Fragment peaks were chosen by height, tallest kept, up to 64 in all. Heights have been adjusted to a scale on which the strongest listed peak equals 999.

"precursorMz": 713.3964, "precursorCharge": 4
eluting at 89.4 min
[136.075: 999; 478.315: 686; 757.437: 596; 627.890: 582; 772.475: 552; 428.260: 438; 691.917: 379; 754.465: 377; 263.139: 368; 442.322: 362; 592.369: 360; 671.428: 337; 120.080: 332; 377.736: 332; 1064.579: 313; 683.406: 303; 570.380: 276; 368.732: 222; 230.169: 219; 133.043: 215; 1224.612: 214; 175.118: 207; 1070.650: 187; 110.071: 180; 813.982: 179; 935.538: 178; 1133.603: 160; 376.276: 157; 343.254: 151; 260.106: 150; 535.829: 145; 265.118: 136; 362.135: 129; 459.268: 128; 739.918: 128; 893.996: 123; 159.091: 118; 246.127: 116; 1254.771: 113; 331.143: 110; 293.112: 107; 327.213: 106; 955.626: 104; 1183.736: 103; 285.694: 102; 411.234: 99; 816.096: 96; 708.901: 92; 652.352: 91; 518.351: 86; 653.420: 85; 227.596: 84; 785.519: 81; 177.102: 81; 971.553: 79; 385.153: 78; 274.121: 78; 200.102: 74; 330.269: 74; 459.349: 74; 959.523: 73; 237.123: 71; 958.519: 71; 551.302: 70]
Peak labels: y1 at 175.118 | y4 at 428.260 | y5 at 785.519 | y7 at 955.626 | y7²⁺ at 478.315 | y8 at 1070.650 | y8²⁺ at 535.829 | y9 at 1183.736 | y9²⁺ at 592.369 | y10 at 1254.771 | y10²⁺ at 627.890 | y11²⁺ at 691.917 | y12²⁺ at 757.437 | y13²⁺ at 813.982 | y14²⁺ at 893.996 | y15²⁺ at 958.519 | b1 at 343.254 | b2 at 442.322 | b3 at 570.380 | b4 at 671.428 | b5 at 772.475 | b6 at 935.538 | b7 at 1064.579 | b8 at 1224.612 | y4-NH3 at 411.234 | y11-NH3²⁺ at 683.406 | b4-H2O at 653.420 | b5-H2O at 754.465 | internal-QA at 200.102 | internal-TY-CO at 237.123 | internal-C(cam)L-CO at 246.127 | internal-MQ at 260.106 | internal-TY at 265.118 | internal-C(cam)L at 274.121 | internal-YE at 293.112 | internal-MQA at 331.143 | immonium C(cam) at 133.043 | immonium Y at 136.075 | cleaved tag at 230.169
Best match: (tmt)-LVQTTYEC(cam)LMQAIDAVK(tmt)PGVR
Confidence in the match: 99%
Calculated mass: 2849.5549 Da | Mass error: +0.6 ppm | Order taken from the database: A15-V16, P18-V20

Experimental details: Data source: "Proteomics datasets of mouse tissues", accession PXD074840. The sample material stems from Mus musculus. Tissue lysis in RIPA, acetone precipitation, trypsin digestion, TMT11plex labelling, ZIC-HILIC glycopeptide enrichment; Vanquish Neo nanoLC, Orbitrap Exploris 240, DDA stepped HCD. Sample details: strain: C57BL/6N; sex: male and female mixed in TMT set. The digest was prepared with trypsin. Spectra from Orbitrap Exploris 240, fragmentation method HCD.